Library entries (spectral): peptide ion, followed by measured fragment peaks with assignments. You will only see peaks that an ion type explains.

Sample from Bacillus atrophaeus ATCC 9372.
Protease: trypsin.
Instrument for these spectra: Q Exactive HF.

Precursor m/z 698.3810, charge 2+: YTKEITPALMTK
104.053	8 [immonium M]
129.102	100 [y1-H2O]
130.086	5 [y1-NH3]
136.075	12 [immonium Y]
147.112	14 [y1]
230.149	27 [y2-H2O]
237.123	25 [a2]
240.133	11 [internal KE-H2O]
248.160	24 [y2]
258.142	4 [internal KE]
265.117	11 [b2]
282.179	7 [internal PAL]
359.194	5 [internal TKE]
371.229	5 [internal KEI]
379.201	17 [y3]
383.227	4 [internal ITPA]
393.212	7 [b3]
413.219	4 [internal PALM]
472.275	4 [internal TKEI]
492.283	7 [y4]
494.260	5 [a4]
504.245	10 [b4-H2O]
514.267	6 [internal PALMT]
522.254	30 [b4]
557.807	8 [y10-NH3^2]
566.324	41 [y10^2]
616.846	10 [y11^2]
635.336	8 [b5]
642.366	3 [y6-H2O]
660.374	48 [y6]
689.369	5 [precursor-H2O^2]
736.383	6 [b6]
743.407	4 [y7-H2O]
761.422	41 [y7]
874.503	42 [y8]
904.467	4 [b8]
985.529	9 [y9-H2O]
1003.547	50 [y9]
1017.550	5 [b9]
1113.624	4 [y10-H2O]
1131.641	19 [y10]
Estimated probability: 99%